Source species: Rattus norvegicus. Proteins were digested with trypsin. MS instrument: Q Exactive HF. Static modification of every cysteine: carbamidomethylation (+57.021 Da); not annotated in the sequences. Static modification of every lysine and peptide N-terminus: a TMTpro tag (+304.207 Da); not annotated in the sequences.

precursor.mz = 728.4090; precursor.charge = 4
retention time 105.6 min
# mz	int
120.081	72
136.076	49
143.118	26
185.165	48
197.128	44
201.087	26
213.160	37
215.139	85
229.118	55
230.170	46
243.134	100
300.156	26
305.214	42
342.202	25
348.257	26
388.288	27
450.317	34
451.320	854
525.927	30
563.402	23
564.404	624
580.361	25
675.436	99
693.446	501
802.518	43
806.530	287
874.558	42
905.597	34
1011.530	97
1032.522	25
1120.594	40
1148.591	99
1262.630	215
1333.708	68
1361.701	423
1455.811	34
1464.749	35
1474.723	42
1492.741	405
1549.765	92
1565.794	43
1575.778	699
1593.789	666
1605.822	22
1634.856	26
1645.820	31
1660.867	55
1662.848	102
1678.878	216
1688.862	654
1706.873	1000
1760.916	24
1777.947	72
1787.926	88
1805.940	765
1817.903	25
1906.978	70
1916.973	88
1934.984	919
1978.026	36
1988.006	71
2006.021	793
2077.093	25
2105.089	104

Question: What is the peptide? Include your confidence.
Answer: TDDLVYHNVMTLVEAVLELK
How sure: 0.99

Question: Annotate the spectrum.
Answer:
136.076	imm(Y)
185.165	internal-LV-28
197.128	internal-TL-18
201.087	internal-EA
213.160	internal-LV
215.139	internal-TL
229.118	internal-DL
243.134	internal-LE
300.156	internal-VEA
305.214	intact tag
342.202	internal-LVE
451.320	y1
564.404	y2
675.436	y3-18
693.446	y3
806.530	y4
905.597	y5
1011.530	b6
1120.594	a7
1148.591	b7
1262.630	b8
1333.708	a9
1361.701	b9
1455.811	precursor(2+)
1464.749	a10
1474.723	b10-18
1492.741	b10
1565.794	a11
1575.778	b11-18
1593.789	b11
1678.878	a12
1688.862	b12-18
1706.873	b12
1777.947	a13
1787.926	b13-18
1805.940	b13
1906.978	a14
1916.973	b14-18
1934.984	b14
1978.026	a15
1988.006	b15-18
2006.021	b15
2077.093	a16
2105.089	b16

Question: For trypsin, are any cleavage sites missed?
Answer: Missed sites: 0.

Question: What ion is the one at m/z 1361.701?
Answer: m/z 1361.701 is labelled b9, which refers to the first 9 residues (TDDLVYHNV), charge 1+.

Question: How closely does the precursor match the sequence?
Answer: The computed m/z is 728.4090; the error is therefore 0.0 ppm.